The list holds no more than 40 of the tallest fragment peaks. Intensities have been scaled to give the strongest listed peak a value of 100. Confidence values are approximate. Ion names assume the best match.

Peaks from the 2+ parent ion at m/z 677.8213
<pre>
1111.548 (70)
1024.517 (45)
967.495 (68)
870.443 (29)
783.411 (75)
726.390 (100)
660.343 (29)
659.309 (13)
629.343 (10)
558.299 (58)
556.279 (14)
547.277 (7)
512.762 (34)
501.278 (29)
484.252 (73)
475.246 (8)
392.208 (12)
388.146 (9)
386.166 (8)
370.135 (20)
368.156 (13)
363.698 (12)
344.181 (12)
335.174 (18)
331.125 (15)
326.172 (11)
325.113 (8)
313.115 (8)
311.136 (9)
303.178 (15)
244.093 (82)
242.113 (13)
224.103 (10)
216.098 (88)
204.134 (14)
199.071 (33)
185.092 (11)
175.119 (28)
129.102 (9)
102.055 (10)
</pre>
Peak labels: 175.12 is y1, 303.18 is y3, 501.28 is y5, 558.30 is y6, 629.34 is y7, 726.39 is y8, 363.70 is y8++, 783.41 is y9, 392.21 is y9++, 870.44 is y10, 967.50 is y11, 484.25 is y11++, 1024.52 is y12, 512.76 is y12++, 1111.55 is y13, 556.28 is y13++, 244.09 is b2, 331.13 is b3, 388.15 is b4, 475.25 is y11-H2O++, 547.28 is y13-H2O++, 313.12 is b3-H2O, 370.14 is b4-H2O, 216.10 is a2, 185.09 is int PS, 224.10 is int SGP-H2O, 242.11 is int SGP, 102.06 is imm(E)
Leading candidate: (+57.02)-GESGPSGPAGPTGAR
Estimated confidence: 0.60
Alternatives: GE(+57.02)SGPSGPAGPTGAR (0.05); anything else (0.35)
Neutral mass: 1353.628 Da

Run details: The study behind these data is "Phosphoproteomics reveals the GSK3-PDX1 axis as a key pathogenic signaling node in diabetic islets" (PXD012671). Organisms in this study: Homo sapiens and Mus musculus. Recorded for this sample: material: pancreatic islets. The protein sample was treated with trypsin for digestion. For these measurements the instrument was Q Exactive and fragmentation was done by HCD.